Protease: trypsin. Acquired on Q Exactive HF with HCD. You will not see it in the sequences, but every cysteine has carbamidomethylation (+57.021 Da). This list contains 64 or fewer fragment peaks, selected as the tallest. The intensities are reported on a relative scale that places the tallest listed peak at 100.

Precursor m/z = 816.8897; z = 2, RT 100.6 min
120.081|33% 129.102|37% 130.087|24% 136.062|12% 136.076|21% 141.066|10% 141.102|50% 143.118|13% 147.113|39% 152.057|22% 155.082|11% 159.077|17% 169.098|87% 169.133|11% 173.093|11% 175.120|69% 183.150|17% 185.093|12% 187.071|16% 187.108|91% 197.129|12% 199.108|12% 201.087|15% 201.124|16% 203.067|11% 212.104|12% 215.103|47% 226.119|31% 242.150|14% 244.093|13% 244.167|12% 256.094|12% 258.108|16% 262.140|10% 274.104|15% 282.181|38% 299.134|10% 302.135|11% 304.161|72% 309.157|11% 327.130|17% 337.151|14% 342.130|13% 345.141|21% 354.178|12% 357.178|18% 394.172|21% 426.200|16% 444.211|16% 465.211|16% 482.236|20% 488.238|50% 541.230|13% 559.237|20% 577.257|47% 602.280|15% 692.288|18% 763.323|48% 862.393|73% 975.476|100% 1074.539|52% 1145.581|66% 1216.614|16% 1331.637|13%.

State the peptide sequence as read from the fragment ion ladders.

Converting the precursor at m/z 816.8897 (2+) to neutral mass gives 1631.765 Da.

From the C-terminus, the y series, with water plus one proton (19.018) as its origin:
y1 175.120: +156.102 = R
y2 304.161: +129.041 = E
y(n) 577.257: +273.096 = a mass that would fit C(+57.02) + L/I, or S + W
y(n) 692.288: +115.031 = D
y(n) 763.323: +71.035 = A
y(n) 862.393: +99.070 = V
y(n) 975.476: +113.083 = L/I
y(n) 1074.539: +99.063 = V
y(n) 1145.581: +71.042 = A
y(n) 1216.614: +71.033 = A
y(n) 1331.637: +115.023 = a mass that would fit D
Spacing between the final y ion and MH+: 301.14 = an unread stretch

b series, N-terminal end first, starting from the mass of a proton (1.007):
b2 215.103: +214.096 = a mass that would fit D + V
b3 302.135: +87.032 = S
b(n) 559.237: +257.102 = a mass that would fit A + W, or C(+57.02) + P, or E + Q

These singly charged ions give only part of the sequence: [gap 214.096]S[gap 115.023]AAVLVAD[gap 273.096]ER. Each L may be isoleucine.

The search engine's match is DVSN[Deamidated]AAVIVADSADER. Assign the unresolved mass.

214.096: DV, 214.095 by calculation
115.023: N[Deamidated], 115.027 by calculation
273.096: SAD, 273.096 by calculation
Peptide mass: 1631.764 Da (calculated).

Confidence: 99%
Assigned peaks:
m/z 141.07: internal SA-18
m/z 159.08: internal SA
m/z 175.12: y1
m/z 187.07: internal N[Deamidated]A
m/z 187.11: a2
m/z 203.07: internal SN[Deamidated]
m/z 215.10: b2
m/z 242.15: internal AAV
m/z 256.09: internal SN[Deamidated]A-18
m/z 258.11: internal N[Deamidated]AA
m/z 274.10: internal SN[Deamidated]A
m/z 302.14: b3
m/z 304.16: y2
m/z 345.14: internal SN[Deamidated]AA
m/z 357.18: internal N[Deamidated]AAV
m/z 488.24: y9^2
m/z 541.23: b6-18
m/z 559.24: b6
m/z 577.26: y5
m/z 692.29: y6
m/z 763.32: y7
m/z 862.39: y8
m/z 975.48: y9
m/z 1074.54: y10
m/z 1145.58: y11
m/z 1216.61: y12
m/z 1331.64: y13